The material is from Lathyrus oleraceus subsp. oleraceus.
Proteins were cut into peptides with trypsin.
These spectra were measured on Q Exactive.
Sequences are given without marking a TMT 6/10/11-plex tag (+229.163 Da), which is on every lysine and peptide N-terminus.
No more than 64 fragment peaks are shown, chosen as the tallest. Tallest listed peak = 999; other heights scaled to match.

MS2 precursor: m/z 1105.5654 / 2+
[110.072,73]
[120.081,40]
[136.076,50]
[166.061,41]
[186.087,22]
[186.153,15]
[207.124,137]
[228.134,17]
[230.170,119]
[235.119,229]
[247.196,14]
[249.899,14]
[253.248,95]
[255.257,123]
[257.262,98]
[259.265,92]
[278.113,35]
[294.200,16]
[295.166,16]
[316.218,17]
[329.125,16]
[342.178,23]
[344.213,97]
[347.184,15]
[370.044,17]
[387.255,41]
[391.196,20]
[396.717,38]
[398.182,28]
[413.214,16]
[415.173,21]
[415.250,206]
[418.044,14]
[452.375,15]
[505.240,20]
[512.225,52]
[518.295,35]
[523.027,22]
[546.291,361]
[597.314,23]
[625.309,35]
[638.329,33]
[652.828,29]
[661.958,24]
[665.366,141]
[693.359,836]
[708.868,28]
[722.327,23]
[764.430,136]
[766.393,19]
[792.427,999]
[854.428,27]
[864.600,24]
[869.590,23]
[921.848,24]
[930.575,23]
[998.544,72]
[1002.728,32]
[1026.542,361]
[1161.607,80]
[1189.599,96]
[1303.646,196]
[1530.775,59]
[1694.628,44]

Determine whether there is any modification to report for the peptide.
No.

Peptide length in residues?
The peptide is 17 residues long.

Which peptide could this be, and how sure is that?
NAMFVPHYNLNANSIIY (very high, 99%)

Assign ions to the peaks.
110.07 immonium H
120.08 immonium F
136.08 immonium Y
186.09 int NA
207.12 int PH-CO
228.13 int NL
230.17 tag ion
235.12 int PH
278.11 int YN
295.17 y2
316.22 a1
342.18 int NLN
344.21 b1
387.26 a2
391.20 int YNL
398.18 int PHY
413.21 int NLNA
415.17 int HYN
415.25 b2
505.24 int YNLN
512.23 int PHYN
518.30 a3
546.29 b3
625.31 int PHYNL
665.37 a4
693.36 b4
708.87 b10++
764.43 a5
792.43 b5
998.54 a7
1026.54 b7
1161.61 a8
1189.60 b8
1303.65 b9
1530.78 b11

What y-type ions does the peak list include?
y2.

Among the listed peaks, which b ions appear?
b1, b2, b3, b4, b5, b7, b8, b9, b10 and b11.

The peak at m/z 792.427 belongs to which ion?
m/z 792.427, ion b5, the first 5 residues (NAMFV), charge 1+.

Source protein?
Legumin A2 (LEGA2, P15838, Pisum sativum), residues 392 to 408 (not unique: other genes encoding it, 4).